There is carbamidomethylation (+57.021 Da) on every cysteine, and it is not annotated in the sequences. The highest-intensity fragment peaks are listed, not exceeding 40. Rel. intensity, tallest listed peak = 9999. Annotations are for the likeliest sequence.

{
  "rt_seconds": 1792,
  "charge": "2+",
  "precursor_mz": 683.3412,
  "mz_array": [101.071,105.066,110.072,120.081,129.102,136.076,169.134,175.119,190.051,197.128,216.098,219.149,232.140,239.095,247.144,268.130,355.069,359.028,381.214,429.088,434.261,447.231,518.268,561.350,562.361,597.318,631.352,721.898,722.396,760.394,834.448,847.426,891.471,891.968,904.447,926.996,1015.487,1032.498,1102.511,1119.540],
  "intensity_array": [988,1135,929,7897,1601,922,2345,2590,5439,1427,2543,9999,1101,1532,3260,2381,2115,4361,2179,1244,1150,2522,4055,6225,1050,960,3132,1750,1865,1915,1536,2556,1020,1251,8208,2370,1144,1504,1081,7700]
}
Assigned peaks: 175.119 y1; 232.140 y2; 447.231 y4; 518.268 y5; 631.352 y6; 760.394 y7; 847.426 y8; 904.447 y9; 1032.498 y10; 1119.540 y11; 247.144 b2; 1015.487 y10-NH3; 1102.511 y11-NH3; 219.149 a2; 216.098 int(SQ); 101.071 Q immonium; 120.081 F immonium
Candidate: FVSQGSEIASQGR 0.99
PTMs: none
Calculated monoisotopic mass: 1364.6684 Da
Precursor mass error: -0.4 ppm
Share of listed intensity explained: 57%
Order not fixed by the main ion series: F1-V2, S10-Q11

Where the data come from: Source organism: Homo sapiens. The sample: material: liver tissue; method: LC-MS/MS, Q Exactive HF. Note that fragmentation was by HCD.